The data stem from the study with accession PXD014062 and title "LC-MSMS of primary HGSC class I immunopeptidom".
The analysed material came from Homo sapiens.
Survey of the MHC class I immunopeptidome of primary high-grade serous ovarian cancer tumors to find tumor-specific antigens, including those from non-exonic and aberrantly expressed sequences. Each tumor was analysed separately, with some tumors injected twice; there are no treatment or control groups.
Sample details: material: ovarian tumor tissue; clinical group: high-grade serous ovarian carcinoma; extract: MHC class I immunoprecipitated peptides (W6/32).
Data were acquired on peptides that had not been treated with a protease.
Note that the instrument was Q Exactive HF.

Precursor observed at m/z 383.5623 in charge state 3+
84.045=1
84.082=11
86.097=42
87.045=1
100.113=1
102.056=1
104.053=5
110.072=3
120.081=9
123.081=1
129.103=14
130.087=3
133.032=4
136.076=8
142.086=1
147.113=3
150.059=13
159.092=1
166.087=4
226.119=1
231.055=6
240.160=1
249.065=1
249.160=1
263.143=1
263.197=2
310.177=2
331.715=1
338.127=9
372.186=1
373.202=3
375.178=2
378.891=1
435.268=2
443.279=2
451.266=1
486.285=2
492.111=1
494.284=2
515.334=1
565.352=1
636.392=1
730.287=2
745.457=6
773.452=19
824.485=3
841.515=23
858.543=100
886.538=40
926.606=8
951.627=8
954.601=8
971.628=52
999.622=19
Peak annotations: 150.059 [y1]; 263.143 [y2]; 773.452 [b6]; 886.538 [b7]; 999.622 [b8]; 745.457 [a6]; 858.543 [a7]; 971.628 [a8]; 84.045 [imm Q-NH3]; 84.082 [imm K-NH3]; 86.097 [imm L/I]; 104.053 [imm M]; 120.081 [imm F]
Sequence: RRFKGQILM
Probability correct: 0.90
Precursor error: +0.2 ppm
Cleavages seen: 3 of 8
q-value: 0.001
Protein: Large ribosomal subunit protein eL32 (RPL32, P62910)
Residues: 47-55
Organism: Homo sapiens